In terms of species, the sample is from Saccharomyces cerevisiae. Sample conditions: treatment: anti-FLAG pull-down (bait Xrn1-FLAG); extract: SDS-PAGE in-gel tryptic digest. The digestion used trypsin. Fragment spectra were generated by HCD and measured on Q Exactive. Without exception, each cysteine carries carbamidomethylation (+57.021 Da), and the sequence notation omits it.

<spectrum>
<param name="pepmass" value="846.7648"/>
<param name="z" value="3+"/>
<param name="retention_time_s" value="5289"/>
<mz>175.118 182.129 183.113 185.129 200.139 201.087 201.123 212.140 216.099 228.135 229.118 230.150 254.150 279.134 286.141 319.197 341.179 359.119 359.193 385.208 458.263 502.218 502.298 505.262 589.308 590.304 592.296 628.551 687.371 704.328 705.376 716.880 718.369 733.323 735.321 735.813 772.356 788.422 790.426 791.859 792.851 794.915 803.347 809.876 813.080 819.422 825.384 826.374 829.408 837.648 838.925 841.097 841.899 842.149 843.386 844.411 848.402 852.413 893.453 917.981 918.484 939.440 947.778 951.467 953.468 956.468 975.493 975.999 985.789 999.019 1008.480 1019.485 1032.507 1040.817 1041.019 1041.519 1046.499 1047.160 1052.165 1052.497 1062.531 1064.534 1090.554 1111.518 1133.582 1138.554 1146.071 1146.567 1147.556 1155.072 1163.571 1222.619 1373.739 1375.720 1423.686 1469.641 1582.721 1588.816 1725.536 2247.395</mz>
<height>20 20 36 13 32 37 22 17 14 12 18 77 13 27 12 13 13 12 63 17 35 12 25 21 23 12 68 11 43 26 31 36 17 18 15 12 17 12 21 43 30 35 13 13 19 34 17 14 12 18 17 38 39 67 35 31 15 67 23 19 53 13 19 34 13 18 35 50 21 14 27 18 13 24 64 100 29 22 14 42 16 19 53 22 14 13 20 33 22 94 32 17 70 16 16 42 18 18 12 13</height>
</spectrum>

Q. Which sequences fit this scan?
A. TKEVMDFVNTPLTDKTTDEVVR [99%]

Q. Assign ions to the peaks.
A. 175.118 -> y1, 502.298 -> y4, 718.369 -> y6, 819.422 -> y7, 1062.531 -> y9, 1163.571 -> y10, 1373.739 -> y12, 687.371 -> y12++, 1588.816 -> y14, 794.915 -> y14++, 917.981 -> y16++, 975.493 -> y17++, 1041.019 -> y18++, 1090.554 -> y19++, 1155.072 -> y20++, 813.080 -> y21+++, 230.150 -> b2, 359.193 -> b3, 458.263 -> b4, 589.308 -> b5, 704.328 -> b6, 1375.720 -> b12, 1146.567 -> y10-NH3, 1032.507 -> y18-NH3++, 1146.071 -> y20-H2O++, 212.140 -> b2-H2O, 341.179 -> b3-H2O, 1046.499 -> b9-H2O, 1147.556 -> b10-H2O, 841.097 -> parent-NH3+++, 975.999 -> y17++ 13C, 1041.519 -> y18++ 13C